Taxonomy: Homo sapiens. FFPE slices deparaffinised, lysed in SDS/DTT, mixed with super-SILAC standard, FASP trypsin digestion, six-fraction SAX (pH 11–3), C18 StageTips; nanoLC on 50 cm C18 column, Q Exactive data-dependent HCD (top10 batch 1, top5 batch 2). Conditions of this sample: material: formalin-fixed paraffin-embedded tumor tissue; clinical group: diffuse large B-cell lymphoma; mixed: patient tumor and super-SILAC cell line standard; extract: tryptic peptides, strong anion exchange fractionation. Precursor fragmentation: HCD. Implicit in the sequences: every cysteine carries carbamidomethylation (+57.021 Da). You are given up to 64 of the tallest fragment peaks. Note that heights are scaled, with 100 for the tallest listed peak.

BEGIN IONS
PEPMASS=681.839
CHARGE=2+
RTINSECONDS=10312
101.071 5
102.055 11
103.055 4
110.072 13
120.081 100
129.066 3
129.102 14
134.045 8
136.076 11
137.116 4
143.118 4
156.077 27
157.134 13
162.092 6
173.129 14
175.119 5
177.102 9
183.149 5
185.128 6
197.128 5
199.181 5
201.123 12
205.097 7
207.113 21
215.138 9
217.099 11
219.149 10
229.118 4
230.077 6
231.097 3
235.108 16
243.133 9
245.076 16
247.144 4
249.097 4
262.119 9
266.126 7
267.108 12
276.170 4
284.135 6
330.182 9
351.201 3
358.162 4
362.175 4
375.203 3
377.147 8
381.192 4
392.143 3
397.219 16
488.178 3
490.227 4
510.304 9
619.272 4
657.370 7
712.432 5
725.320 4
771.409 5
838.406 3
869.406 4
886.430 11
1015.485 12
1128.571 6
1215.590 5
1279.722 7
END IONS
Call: FSLEN[+0.9840]NFLLQH [90%]; or FSLENN[+0.9840]FLLQH [5%]
The peaks do not settle the modification site.
Modifications: deamidation on N5
Matched intensity: 69%
Cleavages seen: 10 of 10
Neutral mass: 1361.663 Da
Residues the ladder does not order: none
Annotation for the leading candidate: 101.071 Q immonium, 102.055 E immonium, 110.072 H immonium, 120.081 F immonium, 156.077 y1, 173.129 int. SL-CO, 201.123 int. SL, 207.113 a2, 215.138 int. LE-CO, 217.099 b2-H2O, 230.077 int. N[+0.9840]N, 235.108 b2, 243.133 int. LE, 245.076 int. EN[+0.9840], 262.119 int. NF, 266.126 y2-H2O, 267.108 y2-NH3, 284.135 y2, 330.182 b3-H2O, 358.162 int. LEN[+0.9840], 375.203 int. NFL, 377.147 int. N[+0.9840]NF, 397.219 y3, 490.227 int. N[+0.9840]NFL, 510.304 y4, 657.370 y5, 771.409 y6, 869.406 y7-NH3, 886.430 y7, 1015.485 y8, 1128.571 y9, 1215.590 y10